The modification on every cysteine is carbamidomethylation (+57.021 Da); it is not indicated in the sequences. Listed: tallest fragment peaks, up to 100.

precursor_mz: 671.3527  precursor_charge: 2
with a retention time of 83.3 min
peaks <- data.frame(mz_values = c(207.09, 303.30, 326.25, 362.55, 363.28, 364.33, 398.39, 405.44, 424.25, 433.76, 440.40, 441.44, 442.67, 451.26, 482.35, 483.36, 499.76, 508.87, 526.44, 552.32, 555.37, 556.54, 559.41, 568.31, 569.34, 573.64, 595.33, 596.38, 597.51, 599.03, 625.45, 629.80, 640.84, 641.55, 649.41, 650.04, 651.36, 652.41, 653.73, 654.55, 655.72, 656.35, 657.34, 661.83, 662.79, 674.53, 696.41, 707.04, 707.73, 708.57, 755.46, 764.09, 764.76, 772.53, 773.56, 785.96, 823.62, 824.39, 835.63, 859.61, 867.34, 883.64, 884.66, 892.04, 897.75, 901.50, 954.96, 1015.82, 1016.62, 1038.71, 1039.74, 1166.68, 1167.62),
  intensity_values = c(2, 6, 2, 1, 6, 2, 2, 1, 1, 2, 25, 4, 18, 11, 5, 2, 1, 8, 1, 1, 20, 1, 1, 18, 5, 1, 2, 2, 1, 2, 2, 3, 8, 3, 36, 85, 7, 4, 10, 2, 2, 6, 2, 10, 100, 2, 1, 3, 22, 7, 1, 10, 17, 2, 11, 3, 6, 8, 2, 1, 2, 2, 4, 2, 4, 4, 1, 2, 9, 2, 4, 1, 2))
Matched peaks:
303.30	y2 +QR
773.56	y6
901.50	y7 +Q
451.26	y7^2
656.35	b6
1039.74	b9 +ARR
1167.62	b10 +Q
884.66	y7-NH3
662.79	p-H2O^2
657.34	b6 iso1
Peptide call: EVDPQSARRQR
Conf.: 95%
Molecular formula: C53H92N22O19; Precursor mass error: -0.0 ppm; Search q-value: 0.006; Source protein: Protein SDS24 (SDS24, P38314); Residues the ladder does not order: E1-P4, A7-R9

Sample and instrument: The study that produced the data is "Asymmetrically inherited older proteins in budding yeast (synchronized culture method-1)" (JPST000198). The origin of the sample is Saccharomyces cerevisiae. Sample conditions: material: mother cells; treatment: alpha-factor synchronization; time: one cell cycle after G1 release; fraction: fraction 2. Enzyme: trypsin. Mass spectrometer: LTQ Orbitrap. Fragments were measured at unit resolution, so match them within 0.5 m/z.